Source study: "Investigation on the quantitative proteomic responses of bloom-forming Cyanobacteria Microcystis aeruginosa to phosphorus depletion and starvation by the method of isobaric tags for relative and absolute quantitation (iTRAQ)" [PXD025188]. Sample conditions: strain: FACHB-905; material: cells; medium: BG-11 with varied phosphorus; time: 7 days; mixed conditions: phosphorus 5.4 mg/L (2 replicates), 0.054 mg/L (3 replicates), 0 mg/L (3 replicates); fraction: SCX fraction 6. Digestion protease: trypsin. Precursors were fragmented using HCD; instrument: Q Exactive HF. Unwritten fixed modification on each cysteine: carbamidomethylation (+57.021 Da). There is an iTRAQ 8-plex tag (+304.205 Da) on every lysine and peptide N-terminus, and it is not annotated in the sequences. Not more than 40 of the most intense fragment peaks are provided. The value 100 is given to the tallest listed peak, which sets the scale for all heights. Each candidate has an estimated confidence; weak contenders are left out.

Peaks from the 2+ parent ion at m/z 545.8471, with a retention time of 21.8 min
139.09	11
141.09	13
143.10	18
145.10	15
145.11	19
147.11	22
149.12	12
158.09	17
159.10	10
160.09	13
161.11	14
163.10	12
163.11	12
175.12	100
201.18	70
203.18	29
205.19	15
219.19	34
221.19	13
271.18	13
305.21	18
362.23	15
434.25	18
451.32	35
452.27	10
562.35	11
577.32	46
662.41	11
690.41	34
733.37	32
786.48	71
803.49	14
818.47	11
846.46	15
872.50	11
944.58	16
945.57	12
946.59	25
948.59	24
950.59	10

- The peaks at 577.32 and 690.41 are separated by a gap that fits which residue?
  Difference 113.09, in line with leucine or isoleucine (L/I) (residue mass 113.08).

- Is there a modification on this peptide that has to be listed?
  No reportable modification.

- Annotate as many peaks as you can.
  158.09 = y1-NH3; 175.12 = y1; 271.18 = y2-NH3; 362.23 = b1; 577.32 = b3; 662.41 = a4; 690.41 = b4; 803.49 = b5

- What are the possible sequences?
  GTNILLR, 0.98

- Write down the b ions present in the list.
  b1, b3, b4 and b5.

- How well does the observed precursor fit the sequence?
  Expected m/z 545.8479; deviation -1.5 ppm.

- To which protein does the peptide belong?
  Putative modulator of DNA gyrase peptidase U62 (MAE_50430, B0JWX8), residues 35 to 41.

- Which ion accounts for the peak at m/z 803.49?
  For m/z 803.49, the assignment is b5: the first 5 residues (GTNIL), charge 1+.